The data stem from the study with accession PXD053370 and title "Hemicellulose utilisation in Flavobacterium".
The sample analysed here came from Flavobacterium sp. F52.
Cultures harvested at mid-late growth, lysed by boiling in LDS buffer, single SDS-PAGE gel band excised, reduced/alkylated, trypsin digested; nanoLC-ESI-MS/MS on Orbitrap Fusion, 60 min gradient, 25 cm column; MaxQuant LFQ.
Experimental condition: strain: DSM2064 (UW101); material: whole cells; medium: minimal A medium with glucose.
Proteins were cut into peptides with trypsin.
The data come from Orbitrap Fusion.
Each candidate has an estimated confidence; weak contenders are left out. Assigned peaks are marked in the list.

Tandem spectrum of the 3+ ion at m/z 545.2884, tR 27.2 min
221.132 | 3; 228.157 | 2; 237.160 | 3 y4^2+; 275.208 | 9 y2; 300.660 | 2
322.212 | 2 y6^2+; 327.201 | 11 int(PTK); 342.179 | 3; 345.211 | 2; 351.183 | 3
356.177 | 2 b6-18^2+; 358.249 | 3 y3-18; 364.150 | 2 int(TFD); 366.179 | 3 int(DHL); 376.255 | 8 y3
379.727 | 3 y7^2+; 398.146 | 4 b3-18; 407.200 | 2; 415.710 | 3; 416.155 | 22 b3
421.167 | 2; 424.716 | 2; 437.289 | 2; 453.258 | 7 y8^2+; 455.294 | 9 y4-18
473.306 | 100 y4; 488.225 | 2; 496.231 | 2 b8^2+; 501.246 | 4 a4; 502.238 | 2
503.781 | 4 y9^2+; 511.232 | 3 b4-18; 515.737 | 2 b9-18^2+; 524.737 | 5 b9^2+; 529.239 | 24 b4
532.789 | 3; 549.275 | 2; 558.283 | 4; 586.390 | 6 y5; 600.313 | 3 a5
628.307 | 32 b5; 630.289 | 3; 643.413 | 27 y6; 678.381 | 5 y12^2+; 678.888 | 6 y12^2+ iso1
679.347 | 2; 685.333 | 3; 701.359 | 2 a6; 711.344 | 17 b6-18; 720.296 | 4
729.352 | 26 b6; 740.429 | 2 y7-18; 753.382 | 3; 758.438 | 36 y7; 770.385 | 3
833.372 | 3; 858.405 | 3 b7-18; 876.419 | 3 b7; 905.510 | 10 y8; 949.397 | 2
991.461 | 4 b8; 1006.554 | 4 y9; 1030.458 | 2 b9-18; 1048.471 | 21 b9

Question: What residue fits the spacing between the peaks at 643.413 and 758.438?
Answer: A gap of 115.025 fits aspartate (D), residue mass 115.027.

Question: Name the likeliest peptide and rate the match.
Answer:
1. YDHLVTFDGLPTKK - 0.99

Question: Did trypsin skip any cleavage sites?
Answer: The missed-cleavage count is 1, with no cut after K13.

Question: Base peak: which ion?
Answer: The ion y4 gives the peak at m/z 473.306; it corresponds to the last 4 residues (PTKK), charge 1+.

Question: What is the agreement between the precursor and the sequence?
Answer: The calculated m/z equals 545.2910; accordingly, the error equals -4.8 ppm.